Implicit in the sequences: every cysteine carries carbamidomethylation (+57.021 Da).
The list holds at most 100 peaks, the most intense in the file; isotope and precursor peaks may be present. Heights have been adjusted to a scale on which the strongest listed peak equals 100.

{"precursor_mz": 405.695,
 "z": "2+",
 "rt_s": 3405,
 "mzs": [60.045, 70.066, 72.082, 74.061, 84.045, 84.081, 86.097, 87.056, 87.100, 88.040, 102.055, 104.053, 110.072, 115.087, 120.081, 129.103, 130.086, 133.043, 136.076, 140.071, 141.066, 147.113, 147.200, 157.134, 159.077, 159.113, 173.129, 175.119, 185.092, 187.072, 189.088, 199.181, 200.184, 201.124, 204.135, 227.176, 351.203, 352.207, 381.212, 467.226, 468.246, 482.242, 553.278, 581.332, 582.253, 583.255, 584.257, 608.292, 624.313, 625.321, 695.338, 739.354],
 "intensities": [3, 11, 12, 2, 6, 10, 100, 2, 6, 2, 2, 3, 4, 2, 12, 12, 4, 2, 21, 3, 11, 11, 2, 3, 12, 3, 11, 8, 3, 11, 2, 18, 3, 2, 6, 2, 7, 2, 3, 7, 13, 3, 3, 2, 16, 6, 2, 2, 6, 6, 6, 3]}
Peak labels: 84.081 immonium K-NH3, 88.040 immonium D, 104.053 immonium M, 120.081 immonium F, 129.103 y1-H2O, 130.086 y1-NH3, 147.113 y1, 159.077 a2, 187.072 b2, 204.135 y2, 351.203 y3, 352.207 y3 isotope, 482.242 y4, 553.278 y5, 624.313 y6, 739.354 y7
Interpretation: ADAAMFGK
Reliability: very high
Modifications: none
Monoisotopic mass: 809.3742 Da
Intensity explained: 26%
Bonds covered: 7 of 7
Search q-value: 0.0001
Protein: glutamate-1-semialdehyde 2,1-aminomutase (THAPS_258111, B5YMQ0)
Location: 413-420
Neutral mass: 809.375 Da
Stretches of unproven order: none

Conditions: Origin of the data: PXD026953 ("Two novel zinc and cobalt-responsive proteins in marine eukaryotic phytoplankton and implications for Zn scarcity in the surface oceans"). The sample: organism: Thalassiosira pseudonana; strain: CCMP1335; material: whole cells; treatment: zinc added (no cobalt); time: log phase; medium: EDTA-buffered trace metal seawater medium. Peptides were generated by digestion with trypsin. Spectra were acquired on Q Exactive.